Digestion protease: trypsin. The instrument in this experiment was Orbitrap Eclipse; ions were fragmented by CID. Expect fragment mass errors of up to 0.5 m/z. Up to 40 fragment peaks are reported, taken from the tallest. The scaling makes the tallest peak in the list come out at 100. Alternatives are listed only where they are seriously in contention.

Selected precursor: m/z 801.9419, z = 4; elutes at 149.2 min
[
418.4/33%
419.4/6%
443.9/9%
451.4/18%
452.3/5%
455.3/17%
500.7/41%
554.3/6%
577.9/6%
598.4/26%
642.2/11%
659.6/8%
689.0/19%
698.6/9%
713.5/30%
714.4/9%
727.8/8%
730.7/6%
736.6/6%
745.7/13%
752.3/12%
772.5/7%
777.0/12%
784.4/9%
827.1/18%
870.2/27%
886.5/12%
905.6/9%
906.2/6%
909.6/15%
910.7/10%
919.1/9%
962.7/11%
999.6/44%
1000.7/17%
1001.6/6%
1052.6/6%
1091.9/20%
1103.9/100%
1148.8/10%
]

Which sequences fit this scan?
[+304.2071]-IPGSINIPLDEVGEALQMNPVDFK[+304.2071]
Reliability: 99%
Other possibilities: none

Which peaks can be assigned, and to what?
451.4 (y(1)); 598.4 (y(2)); 713.5 (y(3)); 909.6 (y(5)); 455.3 (y(5)++); 577.9 (y(7)++); 698.6 (y(9)++); 827.1 (y(12)++); 1103.9 (y(17)++); 418.4 (b(1)); 659.6 (b(4)); 772.5 (b(5)); 886.5 (b(6)); 443.9 (b(6)++); 999.6 (b(7)); 500.7 (b(7)++); 777.0 (b(12)++); 870.2 (b(14)++); 905.6 (b(15)++); 1091.9 (b(18)++); 1148.8 (b(19)++); 554.3 (b(3)-H2O); 419.4 (b(1) M+1); 452.3 (y(1) M+1); 714.4 (y(3) M+1); 910.7 (y(5) M+1); 1000.7 (b(7) M+1)

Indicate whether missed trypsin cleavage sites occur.
Missed sites: 0.

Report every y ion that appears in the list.
y1, y2, y3, y5, y7, y9, y12 and y17.